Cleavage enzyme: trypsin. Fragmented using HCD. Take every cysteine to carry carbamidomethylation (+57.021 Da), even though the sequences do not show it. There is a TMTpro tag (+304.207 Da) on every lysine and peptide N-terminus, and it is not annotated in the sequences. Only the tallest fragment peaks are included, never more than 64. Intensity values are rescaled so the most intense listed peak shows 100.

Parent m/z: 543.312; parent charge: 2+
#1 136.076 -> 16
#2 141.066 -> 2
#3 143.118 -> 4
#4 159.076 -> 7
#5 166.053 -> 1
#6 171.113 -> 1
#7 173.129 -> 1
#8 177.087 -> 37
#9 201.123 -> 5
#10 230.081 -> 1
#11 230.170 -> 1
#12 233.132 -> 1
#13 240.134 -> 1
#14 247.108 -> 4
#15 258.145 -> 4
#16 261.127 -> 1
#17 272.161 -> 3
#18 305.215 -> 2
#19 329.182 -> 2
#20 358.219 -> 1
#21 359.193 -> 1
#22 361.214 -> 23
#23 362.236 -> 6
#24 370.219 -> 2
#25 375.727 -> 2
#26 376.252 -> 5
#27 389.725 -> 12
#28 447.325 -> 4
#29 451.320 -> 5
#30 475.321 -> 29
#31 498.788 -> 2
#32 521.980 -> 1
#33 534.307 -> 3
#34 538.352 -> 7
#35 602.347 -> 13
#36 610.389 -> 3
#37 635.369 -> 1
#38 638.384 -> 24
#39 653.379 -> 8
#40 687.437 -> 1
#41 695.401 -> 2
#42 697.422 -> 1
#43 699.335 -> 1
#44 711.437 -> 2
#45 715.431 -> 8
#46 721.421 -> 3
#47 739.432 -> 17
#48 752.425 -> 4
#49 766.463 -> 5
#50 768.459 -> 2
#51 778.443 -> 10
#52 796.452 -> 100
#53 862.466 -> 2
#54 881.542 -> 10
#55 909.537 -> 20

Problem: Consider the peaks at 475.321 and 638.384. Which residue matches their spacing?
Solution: They sit 163.063 apart, and that matches tyrosine (Y) (residue mass 163.063).

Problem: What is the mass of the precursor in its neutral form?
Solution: The neutral mass is 1084.609 Da, from (m/z − 1.00728) × 2.

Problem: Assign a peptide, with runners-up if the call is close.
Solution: GIYTGLSA [0.99]

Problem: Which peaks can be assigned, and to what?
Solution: {"y2+": 177.09, "b1+": 362.24, "b2+": 475.32, "b3+": 638.38, "b4+": 739.43, "b5+": 796.45, "b6+": 909.54, "y2-H2O+": 159.08, "y3-H2O+": 272.16, "y4-H2O+": 329.18, "b4-H2O+": 721.42, "b5-H2O+": 778.44, "a2+": 447.33, "a3+": 610.39, "a4+": 711.44, "a5+": 768.46, "a6+": 881.54, "precursor-H2O++": 534.31, "int(GL-CO)": 143.12, "int(GL)": 171.11, "int(LS-CO)": 173.13, "int(LS)": 201.12, "int(GLS-H2O)": 240.13, "int(GLS)": 258.15, "int(TGLS)": 359.19, "immonium Y": 136.08, "cleaved tag": 305.22}

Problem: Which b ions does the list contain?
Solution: b1, b2, b3, b4, b5 and b6.

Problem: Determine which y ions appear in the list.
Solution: y2.